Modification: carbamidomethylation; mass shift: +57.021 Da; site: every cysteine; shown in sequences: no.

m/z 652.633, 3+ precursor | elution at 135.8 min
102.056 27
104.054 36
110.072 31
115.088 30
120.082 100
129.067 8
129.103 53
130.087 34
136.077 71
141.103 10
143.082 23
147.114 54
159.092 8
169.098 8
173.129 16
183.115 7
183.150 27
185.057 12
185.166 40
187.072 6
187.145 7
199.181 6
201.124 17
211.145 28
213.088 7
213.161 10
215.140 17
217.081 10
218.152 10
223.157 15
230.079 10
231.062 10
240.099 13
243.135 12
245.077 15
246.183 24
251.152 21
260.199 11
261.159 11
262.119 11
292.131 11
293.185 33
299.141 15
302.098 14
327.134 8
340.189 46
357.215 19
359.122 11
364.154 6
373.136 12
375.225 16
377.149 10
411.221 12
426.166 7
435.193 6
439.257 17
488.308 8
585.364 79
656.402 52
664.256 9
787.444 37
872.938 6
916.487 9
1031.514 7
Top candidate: AAN[Deamidated]DAGYFNDEMAPIEVK, 0.98
Matched intensity: 79%
Bond coverage: 12 of 17
Neutral mass: 1954.877 Da
Peak identities:
- immonium E, 102.056
- immonium M, 104.054
- a2, 115.088
- immonium F, 120.082
- int(AG), 129.067
- y1-H2O, 129.103
- y1-NH3, 130.087
- immonium Y, 136.077
- int(AP-CO), 141.103
- b2, 143.082
- y1, 147.114
- int(AP), 169.098
- int(PI-CO), 183.150
- int(AN[Deamidated]), 187.072
- int(PI), 211.145
- int(IE-CO), 215.140
- int(DE-CO), 217.081
- int(ND), 230.079
- int(N[Deamidated]D), 231.062
- b3-H2O, 240.099
- int(IE), 243.135
- int(DE), 245.077
- y2, 246.183
- int(FN), 262.119
- int(AGY), 292.131
- y5²⁺, 293.185
- int(AN[Deamidated]D), 302.098
- int(PIE), 340.189
- y3-H2O, 357.215
- int(NDE), 359.122
- b4, 373.136
- y3, 375.225
- int(FND), 377.149
- b5-H2O, 426.166
- int(PIEV), 439.257
- y4, 488.308
- y5, 585.364
- y6, 656.402
- b7, 664.256
- y7, 787.444
- y8, 916.487
- y9, 1031.514

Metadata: Origin (species): Homo sapiens. Recorded for this sample: method: Q Exactive, LC-MS/MS. Enzyme: trypsin. Fragmentation by HCD.